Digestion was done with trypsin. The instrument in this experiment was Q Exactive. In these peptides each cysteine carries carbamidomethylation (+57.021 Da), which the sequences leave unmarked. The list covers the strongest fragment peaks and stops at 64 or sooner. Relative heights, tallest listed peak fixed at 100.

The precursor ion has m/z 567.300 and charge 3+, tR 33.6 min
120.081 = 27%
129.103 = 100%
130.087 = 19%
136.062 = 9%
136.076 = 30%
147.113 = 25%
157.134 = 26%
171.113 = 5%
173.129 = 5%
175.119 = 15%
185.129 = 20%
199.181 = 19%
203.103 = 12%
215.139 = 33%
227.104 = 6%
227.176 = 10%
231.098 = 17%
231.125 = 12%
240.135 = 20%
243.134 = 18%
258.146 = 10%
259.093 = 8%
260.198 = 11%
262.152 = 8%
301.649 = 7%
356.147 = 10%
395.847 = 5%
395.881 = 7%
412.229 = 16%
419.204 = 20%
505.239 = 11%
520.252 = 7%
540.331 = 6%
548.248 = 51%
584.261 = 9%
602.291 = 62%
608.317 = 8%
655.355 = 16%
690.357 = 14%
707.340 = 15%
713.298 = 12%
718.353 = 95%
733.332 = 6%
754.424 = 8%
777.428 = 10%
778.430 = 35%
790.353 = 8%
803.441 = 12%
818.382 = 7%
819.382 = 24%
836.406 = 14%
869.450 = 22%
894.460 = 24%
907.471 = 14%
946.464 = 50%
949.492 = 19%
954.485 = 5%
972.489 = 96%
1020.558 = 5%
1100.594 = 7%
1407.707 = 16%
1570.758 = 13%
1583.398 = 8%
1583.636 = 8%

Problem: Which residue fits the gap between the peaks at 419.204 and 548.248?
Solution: Difference 129.044, in line with glutamate (E) (residue mass 129.043).

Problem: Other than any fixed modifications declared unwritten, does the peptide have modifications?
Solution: No, none to report.

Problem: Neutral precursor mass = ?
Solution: Using (m/z − 1.00728) × 3, the mass is 1698.878 Da.

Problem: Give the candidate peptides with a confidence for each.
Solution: RFDELGLDVDKHQK [0.99]

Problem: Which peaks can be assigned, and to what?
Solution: 147.113 y1; 412.229 y3; 540.331 y4; 655.355 y5; 754.424 y6; 869.450 y7; 419.204 b3; 548.248 b4; 718.353 b6; 946.464 b8; 129.103 y1-H2O; 130.087 y1-NH3; 258.146 y2-NH3; 262.152 y4-NH3++; 1407.707 b12-H2O; 520.252 a4; 690.357 a6; 120.081 imm. F
Probable co-eluting peptide: DKVFTCGTGMPNESR/3 at m/z 566.92, with 175.119 y1; 505.239 y4; 602.291 y5; 733.332 y6; 790.353 y7